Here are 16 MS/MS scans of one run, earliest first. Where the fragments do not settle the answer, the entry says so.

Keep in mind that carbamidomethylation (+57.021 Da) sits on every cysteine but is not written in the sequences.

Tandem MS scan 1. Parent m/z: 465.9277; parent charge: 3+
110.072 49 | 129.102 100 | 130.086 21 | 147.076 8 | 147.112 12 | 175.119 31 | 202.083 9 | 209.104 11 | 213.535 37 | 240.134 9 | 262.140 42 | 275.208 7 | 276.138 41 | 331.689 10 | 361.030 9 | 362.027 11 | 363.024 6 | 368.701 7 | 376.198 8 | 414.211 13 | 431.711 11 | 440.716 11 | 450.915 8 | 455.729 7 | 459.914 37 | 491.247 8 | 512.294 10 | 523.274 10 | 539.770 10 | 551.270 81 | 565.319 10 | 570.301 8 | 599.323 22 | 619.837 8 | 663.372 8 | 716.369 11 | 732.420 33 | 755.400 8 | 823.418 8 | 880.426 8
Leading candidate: RQEHISELQKK (99%)
Chemical formula: C59H102N20O19
Error: -1.2 ppm
Share of listed intensity explained: 53%
Fragment matches: y1 (147.112), y2 (275.208), y6 (732.420), b3 (414.211), b4 (551.270), b4++ (276.138), b6++ (376.198), b7 (880.426), b7++ (440.716), y1-H2O (129.102), y1-NH3 (130.086), b7-H2O++ (431.711), a4 (523.274), imm H (110.072)

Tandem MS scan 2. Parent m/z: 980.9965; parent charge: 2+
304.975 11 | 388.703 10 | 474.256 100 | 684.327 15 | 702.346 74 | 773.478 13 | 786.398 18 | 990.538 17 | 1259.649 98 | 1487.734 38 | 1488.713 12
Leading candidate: STAGGAKEPGDTVTSKPTEK (60%); else another sequence or form (40%)
Fragment matches: y4 (474.256), y12 (1259.649), b8 (702.346), b16 (1487.734), b8-H2O (684.327)

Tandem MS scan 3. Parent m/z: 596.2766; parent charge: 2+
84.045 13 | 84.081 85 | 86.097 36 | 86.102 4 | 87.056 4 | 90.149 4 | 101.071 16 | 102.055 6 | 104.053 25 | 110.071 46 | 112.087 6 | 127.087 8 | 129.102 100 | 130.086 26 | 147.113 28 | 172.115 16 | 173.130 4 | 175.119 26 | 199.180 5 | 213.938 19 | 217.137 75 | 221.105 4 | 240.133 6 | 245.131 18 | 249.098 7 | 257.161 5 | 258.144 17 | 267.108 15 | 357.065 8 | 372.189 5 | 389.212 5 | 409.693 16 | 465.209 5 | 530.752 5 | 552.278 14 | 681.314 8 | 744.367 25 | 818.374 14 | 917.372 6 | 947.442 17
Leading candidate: MLEHEYNQK (99%)
Chemical formula: C51H78N14O17S
Error: -0.3 ppm
Share of listed intensity explained: 80%
Fragment matches: y1 (147.113), y3 (389.212), y4 (552.278), y5 (681.314), y6 (818.374), y6++ (409.693), y8++ (530.752), b2 (245.131), b7 (917.372), y1-H2O (129.102), y1-NH3 (130.086), y2-H2O (257.161), y2-NH3 (258.144), y3-NH3 (372.189), y7-H2O++ (465.209), a2 (217.137), internal EH-H2O (249.098), internal EH (267.108), imm E-H2O (84.045), imm K-NH3 (84.081), imm L/I (86.097), imm N (87.056), imm Q (101.071), imm E (102.055), imm M (104.053), imm H (110.071)

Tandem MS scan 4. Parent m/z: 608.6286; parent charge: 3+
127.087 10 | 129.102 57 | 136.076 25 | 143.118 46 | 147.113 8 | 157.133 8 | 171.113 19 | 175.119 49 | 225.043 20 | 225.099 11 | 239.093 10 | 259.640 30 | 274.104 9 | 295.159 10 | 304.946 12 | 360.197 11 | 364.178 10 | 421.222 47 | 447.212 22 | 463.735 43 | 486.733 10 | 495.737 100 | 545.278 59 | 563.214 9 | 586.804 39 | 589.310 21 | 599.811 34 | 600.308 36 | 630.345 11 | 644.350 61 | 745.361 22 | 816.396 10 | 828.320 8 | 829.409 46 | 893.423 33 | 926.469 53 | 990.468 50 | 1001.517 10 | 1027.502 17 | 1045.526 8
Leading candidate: HSPVPASSAPPTAQM[Oxidation]SSR (90%)
Chemical formula: C75H122N24O27S
Error: +0.4 ppm
Share of listed intensity explained: 43%
Fragment matches: y1 (175.119), y8 (893.423), y8++ (447.212), y9 (990.468), y9++ (495.737), b2 (225.099), b4 (421.222), b5++ (259.640), b6 (589.310), b6++ (295.159), y9-CH4SO (926.469), y9-H2O++ (486.733), b8-H2O (745.361), b9-H2O (816.396)

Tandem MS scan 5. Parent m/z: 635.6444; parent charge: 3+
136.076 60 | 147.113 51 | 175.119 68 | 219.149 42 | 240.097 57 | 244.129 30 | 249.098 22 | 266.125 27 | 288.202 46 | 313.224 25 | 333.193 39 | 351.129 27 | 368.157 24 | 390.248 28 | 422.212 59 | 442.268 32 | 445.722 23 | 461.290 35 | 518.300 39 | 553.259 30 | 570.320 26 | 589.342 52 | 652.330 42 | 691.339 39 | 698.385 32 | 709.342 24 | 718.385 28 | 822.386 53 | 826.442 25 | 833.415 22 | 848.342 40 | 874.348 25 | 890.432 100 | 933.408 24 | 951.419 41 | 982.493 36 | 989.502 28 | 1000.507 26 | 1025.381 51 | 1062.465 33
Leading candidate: KALEQQQQEMDDKWK (99%)
Chemical formula: C81H129N23O28S
Error: +0.8 ppm
Share of listed intensity explained: 30%
Fragment matches: y1 (147.113), y2 (333.193), y3 (461.290), y5 (691.339), y6 (822.386), y7 (951.419), b3 (313.224), b4 (442.268), b5 (570.320), b6 (698.385), b7 (826.442), y7-H2O (933.408), y8-NH3 (1062.465)

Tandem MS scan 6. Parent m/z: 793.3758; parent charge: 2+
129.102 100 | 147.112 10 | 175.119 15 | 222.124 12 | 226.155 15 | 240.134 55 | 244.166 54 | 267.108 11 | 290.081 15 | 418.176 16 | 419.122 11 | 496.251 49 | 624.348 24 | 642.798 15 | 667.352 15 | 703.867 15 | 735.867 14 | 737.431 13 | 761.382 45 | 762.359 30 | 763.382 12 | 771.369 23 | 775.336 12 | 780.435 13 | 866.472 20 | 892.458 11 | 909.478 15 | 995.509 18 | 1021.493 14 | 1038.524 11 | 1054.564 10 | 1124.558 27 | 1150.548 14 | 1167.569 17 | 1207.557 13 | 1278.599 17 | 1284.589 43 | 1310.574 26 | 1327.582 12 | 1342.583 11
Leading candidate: DM[Oxidation]RPLSEAPEEAPK (75%); else NM[Oxidation]HDNSQKRGSAPK (5%); else another sequence or form (20%)
Another sequence also explains some of the peaks.
Fragment matches for the leading candidate: y1 (147.112), y2 (244.166), y11 (1167.569), y13++ (735.867), b12 (1342.583), y1-H2O (129.102), y2-H2O (226.155), y11-NH3 (1150.548), y13-CH4SO++ (703.867), b11-CH4SO (1207.557), prec-CH4SO++ (761.382)

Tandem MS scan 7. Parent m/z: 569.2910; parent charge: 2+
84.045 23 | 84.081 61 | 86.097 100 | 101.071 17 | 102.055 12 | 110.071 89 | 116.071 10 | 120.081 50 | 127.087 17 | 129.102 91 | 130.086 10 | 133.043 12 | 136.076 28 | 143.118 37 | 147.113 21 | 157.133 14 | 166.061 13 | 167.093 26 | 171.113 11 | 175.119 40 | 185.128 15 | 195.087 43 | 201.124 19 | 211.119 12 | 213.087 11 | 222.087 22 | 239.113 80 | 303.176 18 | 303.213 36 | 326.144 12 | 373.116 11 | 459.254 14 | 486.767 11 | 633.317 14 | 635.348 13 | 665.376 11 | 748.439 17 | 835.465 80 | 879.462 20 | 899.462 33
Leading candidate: THSLLM[Oxidation]TYR (90%)
Chemical formula: C49H80N14O15S
Error: +2.3 ppm
Share of listed intensity explained: 43%
Fragment matches: y1 (175.119), y7 (899.462), b2 (239.113), b3 (326.144), y5-CH4SO (635.348), y6-CH4SO (748.439), y7-CH4SO (835.465), a2 (211.119), imm L/I (86.097), imm H (110.071), imm Y (136.076)

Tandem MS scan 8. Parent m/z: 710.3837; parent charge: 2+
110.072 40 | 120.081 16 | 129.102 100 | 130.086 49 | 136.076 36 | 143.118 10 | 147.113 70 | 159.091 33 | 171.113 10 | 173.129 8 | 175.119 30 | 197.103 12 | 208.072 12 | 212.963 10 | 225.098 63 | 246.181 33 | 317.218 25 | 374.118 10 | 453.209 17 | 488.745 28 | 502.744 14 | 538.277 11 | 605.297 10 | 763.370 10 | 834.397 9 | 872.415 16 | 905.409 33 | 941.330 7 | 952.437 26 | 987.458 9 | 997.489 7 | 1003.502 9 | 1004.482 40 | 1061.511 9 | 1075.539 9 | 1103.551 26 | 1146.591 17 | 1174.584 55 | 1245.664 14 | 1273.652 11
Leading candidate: LGYDGRQDVVAVK (98%)
Chemical formula: C62H102N18O20
Error: +0.8 ppm
Share of listed intensity explained: 59%
Fragment matches: y1 (147.113), y2 (246.181), y3 (317.218), b2 (171.113), b8 (905.409), b8++ (453.209), b9 (1004.482), b9++ (502.744), b10 (1103.551), b11 (1174.584), b12 (1273.652), y1-H2O (129.102), y1-NH3 (130.086), b9-NH3 (987.458), a2 (143.118), a11 (1146.591), a12 (1245.664), imm Y (136.076)

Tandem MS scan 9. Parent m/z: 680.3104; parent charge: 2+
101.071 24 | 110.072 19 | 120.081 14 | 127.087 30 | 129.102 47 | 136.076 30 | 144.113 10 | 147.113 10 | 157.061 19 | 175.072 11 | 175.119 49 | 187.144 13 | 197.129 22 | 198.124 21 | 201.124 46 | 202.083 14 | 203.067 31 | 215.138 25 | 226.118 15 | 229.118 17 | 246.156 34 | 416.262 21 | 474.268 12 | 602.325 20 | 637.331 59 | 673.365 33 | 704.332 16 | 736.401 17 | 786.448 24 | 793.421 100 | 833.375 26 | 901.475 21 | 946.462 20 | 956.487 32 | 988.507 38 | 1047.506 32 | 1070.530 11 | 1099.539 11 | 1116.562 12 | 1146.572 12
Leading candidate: SDSNYGVYVEAR (99%)
Chemical formula: C58H86N16O22
Error: -2.9 ppm
Share of listed intensity explained: 38%
Fragment matches: y1 (175.119), y2 (246.156), y4 (474.268), y5 (637.331), y6 (736.401), y7 (793.421), y8 (956.487), y9 (1070.530), b2 (203.067), a2 (175.072), imm Y (136.076)
Probably co-isolated: LTVTLENTGQER (2+, m/z 680.85): b2 (215.138), y6 (704.332), y7 (833.375), y8 (946.462), y9 (1047.506), y10 (1146.572)

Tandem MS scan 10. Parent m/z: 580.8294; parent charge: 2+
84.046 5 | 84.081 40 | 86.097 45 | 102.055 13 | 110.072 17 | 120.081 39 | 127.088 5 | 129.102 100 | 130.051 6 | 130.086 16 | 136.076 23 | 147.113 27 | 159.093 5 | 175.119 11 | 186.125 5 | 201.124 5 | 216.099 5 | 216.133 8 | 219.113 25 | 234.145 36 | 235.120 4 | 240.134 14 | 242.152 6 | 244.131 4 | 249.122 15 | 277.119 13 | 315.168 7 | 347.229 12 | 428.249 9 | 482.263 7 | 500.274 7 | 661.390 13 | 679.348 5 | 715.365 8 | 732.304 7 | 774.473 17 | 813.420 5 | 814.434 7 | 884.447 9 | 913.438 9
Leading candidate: [Acetyl]-SEKLTNVISK (99%)
Chemical formula: C50H89N13O18
Error: -0.5 ppm
Share of listed intensity explained: 62%
Fragment matches: y1 (147.113), y2 (234.145), y3 (347.229), y6 (661.390), y7 (774.473), b1 (130.051), b4 (500.274), b6 (715.365), b7 (814.434), y1-H2O (129.102), y1-NH3 (130.086), y2-H2O (216.133), b4-H2O (482.263), a1 (102.055), internal TNV (315.168), internal LTNV (428.249), imm E-H2O (84.046), imm K-NH3 (84.081), imm L/I (86.097)

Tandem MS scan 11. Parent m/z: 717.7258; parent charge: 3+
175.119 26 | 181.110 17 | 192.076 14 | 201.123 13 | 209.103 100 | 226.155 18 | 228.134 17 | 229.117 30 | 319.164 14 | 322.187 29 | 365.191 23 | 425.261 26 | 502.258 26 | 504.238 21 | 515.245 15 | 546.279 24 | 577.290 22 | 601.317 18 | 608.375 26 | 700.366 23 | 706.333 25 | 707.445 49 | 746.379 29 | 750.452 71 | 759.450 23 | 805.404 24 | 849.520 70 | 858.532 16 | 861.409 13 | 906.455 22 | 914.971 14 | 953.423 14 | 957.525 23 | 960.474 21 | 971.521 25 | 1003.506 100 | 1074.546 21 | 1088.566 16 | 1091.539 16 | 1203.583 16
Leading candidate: AAPKPATLVVEAPTVENTSQK (90%)
Chemical formula: C94H159N25O32
Error: -1.3 ppm
Share of listed intensity explained: 41%
Fragment matches: y5 (577.290), y6 (706.333), y7 (805.404), y8 (906.455), y9 (1003.506), y9++ (502.258), y10 (1074.546), y11 (1203.583), b8 (750.452), b9 (849.520), b9++ (425.261), internal PKPATL (608.375)

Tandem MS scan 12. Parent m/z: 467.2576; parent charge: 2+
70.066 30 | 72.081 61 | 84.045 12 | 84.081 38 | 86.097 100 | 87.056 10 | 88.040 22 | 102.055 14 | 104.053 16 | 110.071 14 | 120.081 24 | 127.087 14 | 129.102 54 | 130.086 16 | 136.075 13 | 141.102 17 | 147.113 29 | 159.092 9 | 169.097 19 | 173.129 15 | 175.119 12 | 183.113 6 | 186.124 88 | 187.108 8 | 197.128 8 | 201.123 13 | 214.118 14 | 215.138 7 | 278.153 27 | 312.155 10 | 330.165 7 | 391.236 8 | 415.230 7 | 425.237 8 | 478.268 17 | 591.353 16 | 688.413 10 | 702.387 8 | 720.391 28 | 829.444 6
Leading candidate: NVELSIMK (99%)
Chemical formula: C40H72N10O13S
Error: +0.6 ppm
Share of listed intensity explained: 73%
Fragment matches: y1 (147.113), y2 (278.153), y3 (391.236), y4 (478.268), y5 (591.353), y6 (720.391), b2 (214.118), y1-H2O (129.102), y1-NH3 (130.086), y6-H2O (702.387), a1 (87.056), a2 (186.124), internal LS-CO (173.129), internal LS-H2O (183.113), internal LS (201.123), internal ELS-H2O (312.155), internal ELS (330.165), imm V (72.081), imm E-H2O (84.045), imm K-NH3 (84.081), imm L/I (86.097), imm E (102.055), imm M (104.053)

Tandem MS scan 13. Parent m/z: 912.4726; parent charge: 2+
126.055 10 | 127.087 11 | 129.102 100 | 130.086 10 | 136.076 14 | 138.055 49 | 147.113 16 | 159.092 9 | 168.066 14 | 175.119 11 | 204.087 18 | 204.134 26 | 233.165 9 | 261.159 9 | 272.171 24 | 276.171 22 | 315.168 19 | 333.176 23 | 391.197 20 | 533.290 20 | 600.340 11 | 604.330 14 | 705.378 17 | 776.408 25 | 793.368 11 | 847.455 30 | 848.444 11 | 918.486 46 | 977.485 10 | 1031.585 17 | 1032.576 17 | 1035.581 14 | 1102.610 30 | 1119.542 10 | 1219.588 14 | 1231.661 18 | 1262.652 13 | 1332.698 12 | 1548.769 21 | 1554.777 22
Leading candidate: FKDTTEALAAATATVEGK (99%)
Chemical formula: C79H130N20O29
Error: -0.3 ppm
Share of listed intensity explained: 63%
Fragment matches: y1 (147.113), y2 (204.134), y3 (333.176), y5 (533.290), y6 (604.330), y7 (705.378), y8 (776.408), y9 (847.455), y10 (918.486), y11 (1031.585), y12 (1102.610), y13 (1231.661), y14 (1332.698), y16 (1548.769), b2 (276.171), b3 (391.197), b7 (793.368), b9 (977.485), y1-H2O (129.102), y1-NH3 (130.086), y3-H2O (315.168)

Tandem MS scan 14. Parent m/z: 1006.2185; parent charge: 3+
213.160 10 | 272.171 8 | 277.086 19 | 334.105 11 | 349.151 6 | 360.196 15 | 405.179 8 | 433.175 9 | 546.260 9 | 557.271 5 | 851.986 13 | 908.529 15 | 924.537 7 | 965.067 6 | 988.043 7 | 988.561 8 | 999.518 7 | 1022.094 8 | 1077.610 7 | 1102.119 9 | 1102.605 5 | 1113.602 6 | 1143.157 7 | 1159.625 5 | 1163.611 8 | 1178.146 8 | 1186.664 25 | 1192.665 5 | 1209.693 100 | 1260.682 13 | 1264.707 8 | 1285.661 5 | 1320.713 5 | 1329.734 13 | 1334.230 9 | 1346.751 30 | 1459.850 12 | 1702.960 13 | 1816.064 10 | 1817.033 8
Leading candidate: IVM[Oxidation]EGVSNQNILGSVLHPNGNIAELLLR (90%)
Chemical formula: C131H222N38O41S
Error: +5.3 ppm
Share of listed intensity explained: 74%
Fragment matches: y11 (1209.693), y12 (1346.751), y13 (1459.850), y16 (1702.960), y16++ (851.986), y17 (1816.064), y17++ (908.529), y18++ (965.067), y19++ (1022.094), y21++ (1143.157), y22++ (1186.664), y24++ (1264.707), b2 (213.160), b3 (360.196), b5 (546.260), y11-NH3 (1192.665), y12-NH3 (1329.734), y20-NH3++ (1077.610), y22-NH3++ (1178.146), y25-NH3++ (1320.713), internal M[Oxidation]E (277.086), internal M[Oxidation]EG (334.105), internal VM[Oxidation]EG (433.175)

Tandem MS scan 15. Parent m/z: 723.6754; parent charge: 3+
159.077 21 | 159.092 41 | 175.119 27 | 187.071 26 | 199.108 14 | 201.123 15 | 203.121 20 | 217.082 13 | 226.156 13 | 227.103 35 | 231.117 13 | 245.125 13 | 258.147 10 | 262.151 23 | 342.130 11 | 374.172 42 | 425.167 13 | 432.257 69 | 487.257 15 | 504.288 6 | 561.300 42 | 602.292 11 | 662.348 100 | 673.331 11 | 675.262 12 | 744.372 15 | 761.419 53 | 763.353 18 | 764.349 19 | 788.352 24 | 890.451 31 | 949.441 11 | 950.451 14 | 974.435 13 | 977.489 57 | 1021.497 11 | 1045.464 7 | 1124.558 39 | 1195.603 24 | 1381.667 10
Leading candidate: GEDPEFLWAFSEVTEGISR (99%)
Chemical formula: C98H141N23O33
Error: -0.8 ppm
Share of listed intensity explained: 85%
Fragment matches: y1 (175.119), y2 (262.151), y4 (432.257), y5 (561.300), y6 (662.348), y7 (761.419), y8 (890.451), y9 (977.489), y10 (1124.558), y11 (1195.603), y12 (1381.667), b2 (187.071), b6 (675.262), b7 (788.352), b8 (974.435), b9 (1045.464), y2-NH3 (245.125), a2 (159.077), internal PE-CO (199.108), internal VT (201.123), internal SE (217.082), internal PE (227.103), internal GIS (258.147), internal EDP (342.130), internal PEF (374.172), internal PEFL (487.257), internal PEFLW (673.331), internal PEFLWA (744.372), imm W (159.092)

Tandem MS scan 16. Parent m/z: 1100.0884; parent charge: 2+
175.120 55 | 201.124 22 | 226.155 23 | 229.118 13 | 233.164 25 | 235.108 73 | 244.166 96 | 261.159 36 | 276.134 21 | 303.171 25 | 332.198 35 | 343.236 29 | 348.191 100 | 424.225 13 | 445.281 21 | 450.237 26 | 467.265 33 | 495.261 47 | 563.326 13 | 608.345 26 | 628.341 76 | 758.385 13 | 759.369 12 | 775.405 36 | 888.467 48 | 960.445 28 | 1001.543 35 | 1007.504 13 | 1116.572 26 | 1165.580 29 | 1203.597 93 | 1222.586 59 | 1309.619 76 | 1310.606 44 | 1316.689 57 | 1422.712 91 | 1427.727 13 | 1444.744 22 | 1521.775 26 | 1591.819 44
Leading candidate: YALFLFQLSDLGCSLQVPK (90%)
Chemical formula: C103H159N23O28S
Error: +8.0 ppm
Share of listed intensity explained: 60%
Fragment matches: y2 (244.166), y3 (343.236), y8 (888.467), y9 (1001.543), y10 (1116.572), y11 (1203.597), y12 (1316.689), y13 (1444.744), y14 (1591.819), b2 (235.108), b3 (348.191), b4 (495.261), b5 (608.345), y2-H2O (226.155), y13-NH3 (1427.727), a4 (467.265), internal LS (201.124), internal DL (229.118), internal LF-CO (233.164), internal LF (261.159), internal FQ (276.134), internal ALF (332.198), internal ALFL (445.281)

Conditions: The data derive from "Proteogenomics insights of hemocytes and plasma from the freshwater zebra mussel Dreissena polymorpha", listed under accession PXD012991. Sample source (organism): Dreissena polymorpha. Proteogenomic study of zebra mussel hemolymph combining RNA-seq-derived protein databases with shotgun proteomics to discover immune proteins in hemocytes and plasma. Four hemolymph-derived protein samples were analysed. The proteins were cleaved with trypsin. Analysis was carried out on Q Exactive.